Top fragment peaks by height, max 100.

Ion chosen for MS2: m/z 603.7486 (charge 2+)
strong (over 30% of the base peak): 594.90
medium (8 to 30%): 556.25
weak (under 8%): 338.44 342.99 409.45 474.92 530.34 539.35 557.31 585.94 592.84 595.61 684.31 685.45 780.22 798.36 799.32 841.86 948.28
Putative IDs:
1) EEC(+45.99)DKFAYR, 99%
Mods: methylthio (MMTS) blocking on C3 | Formula: C51H75N13O17S2 | Monoisotopic mass: 1205.4845 Da | Species: Bemisia tabaci | Observed mass: 1205.483 Da
Interpreted peaks:
prec-H2O^2 594.90
y4 556.25
y7^2 474.92
y5 684.31
y7 948.28
y8-H2O^2 530.34
y4 iso1 557.31
b6-H2O 780.22
y5 iso1 685.45

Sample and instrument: Species: Bemisia tabaci. Proteins were subjected to digestion with trypsin. Analysis was carried out on LTQ Orbitrap Velos. Fragments were measured at unit resolution, so match them within 0.5 m/z.